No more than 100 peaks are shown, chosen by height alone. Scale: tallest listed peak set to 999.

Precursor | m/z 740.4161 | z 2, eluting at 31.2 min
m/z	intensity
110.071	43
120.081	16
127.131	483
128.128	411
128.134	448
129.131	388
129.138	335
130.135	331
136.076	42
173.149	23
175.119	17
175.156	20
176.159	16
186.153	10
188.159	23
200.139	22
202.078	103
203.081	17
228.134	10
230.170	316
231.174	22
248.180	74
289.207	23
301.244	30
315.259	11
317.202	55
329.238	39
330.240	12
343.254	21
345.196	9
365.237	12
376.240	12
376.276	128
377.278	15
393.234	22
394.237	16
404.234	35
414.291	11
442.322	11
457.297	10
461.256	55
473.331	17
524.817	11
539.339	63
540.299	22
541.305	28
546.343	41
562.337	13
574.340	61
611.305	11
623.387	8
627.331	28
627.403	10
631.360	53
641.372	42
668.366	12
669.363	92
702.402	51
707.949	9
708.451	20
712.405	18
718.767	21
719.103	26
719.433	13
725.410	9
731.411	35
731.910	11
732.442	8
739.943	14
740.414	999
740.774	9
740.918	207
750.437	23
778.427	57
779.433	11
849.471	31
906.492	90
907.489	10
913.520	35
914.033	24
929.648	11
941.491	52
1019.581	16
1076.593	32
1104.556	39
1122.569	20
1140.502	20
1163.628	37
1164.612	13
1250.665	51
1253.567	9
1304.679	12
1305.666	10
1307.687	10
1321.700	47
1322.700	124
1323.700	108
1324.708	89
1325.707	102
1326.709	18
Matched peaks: precursor 2+ = 740.414; reporter ion = 127.131; reporter ion = 128.134; reporter ion = 128.128; reporter ion = 129.131; reporter ion = 129.138; reporter ion = 130.135; intact tag = 230.170; precursor 2+ isotope = 740.918; y(1) = 376.276; y(5) = 906.492; y(2) = 539.339; b(4) = 574.340; b(6) = 778.427; b(3) = 461.256; b(1) = 317.202; b(5) = 631.360; b(7) = 941.491; y(3) = 702.402; immonium Y = 136.076; a(4) = 546.343; b(8) = 1104.556; y(8) = 1163.628; precursor-H2O 2+ = 731.411; b(2) = 404.234; y(7) = 1076.593; y(4) = 849.471; a(6) = 750.437; a(1) = 289.207; intact tag isotope = 231.174; immonium F = 120.081; y(6) = 1019.581; y(1) isotope = 377.278; a(2) = 376.240; b(6) isotope = 779.433; precursor-H2O 2+ isotope = 731.910; y(5) isotope = 907.489; int GIG = 228.134
Top candidate: [+229.1629]-SSGIGFYYK[+229.1629] [very strong, 99%]
Modified residues: a TMT 6/10/11-plex tag on the N-terminus and a TMT 6/10/11-plex tag on K9
Elemental formula: C65[13C]8H108N12[15N]2O18
Monoisotopic mass: 1478.8175 Da
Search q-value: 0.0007
Termini: one end was not made by the enzyme
Order not shown by the fragments: none

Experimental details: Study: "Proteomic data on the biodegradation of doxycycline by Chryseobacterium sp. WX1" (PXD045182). The sample was sourced from Chryseobacterium sp. P567. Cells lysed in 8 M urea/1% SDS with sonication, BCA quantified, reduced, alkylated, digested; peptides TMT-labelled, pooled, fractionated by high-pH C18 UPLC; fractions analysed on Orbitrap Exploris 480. Sample conditions: strain: WX1; material: cells; time: 24 h; medium: doxycycline degradation medium. The sample was digested using trypsin. Mass spectrometer: Orbitrap Exploris 480. Fragmentation method: HCD.